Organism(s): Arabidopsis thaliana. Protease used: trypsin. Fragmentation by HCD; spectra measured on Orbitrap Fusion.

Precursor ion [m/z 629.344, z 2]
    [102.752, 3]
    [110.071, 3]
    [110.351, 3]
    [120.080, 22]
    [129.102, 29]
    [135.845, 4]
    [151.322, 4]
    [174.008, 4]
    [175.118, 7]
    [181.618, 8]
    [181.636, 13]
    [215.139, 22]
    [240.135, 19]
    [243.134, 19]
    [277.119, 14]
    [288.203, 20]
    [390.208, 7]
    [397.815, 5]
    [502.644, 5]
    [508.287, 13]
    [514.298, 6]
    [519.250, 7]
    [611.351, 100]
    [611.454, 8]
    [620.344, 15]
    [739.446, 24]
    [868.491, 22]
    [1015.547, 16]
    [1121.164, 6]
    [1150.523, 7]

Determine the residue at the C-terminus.
Arginine, i.e. R.

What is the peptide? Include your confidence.
ELFEKPPELR
ID confidence: almost certain

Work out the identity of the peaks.
imm F 120.08, y1 175.12, a2 215.14, b2 243.13, internal FE 277.12, y2 288.20, b3 390.21, y8++ 508.29, y4 514.30, b4 519.25, y5 611.35, parent-H2O++ 620.34, y6 739.45, y7 868.49, y8 1015.55

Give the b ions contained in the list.
b2, b3 and b4.

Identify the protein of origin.
(thale cress) hypothetical protein (At3g18790, A0A384KQ28), residues 141 to 150 (not unique: other genes encoding it, 1).

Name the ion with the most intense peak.
m/z 611.351 is identified as y5, representing the last 5 residues (PPELR), charge 1+.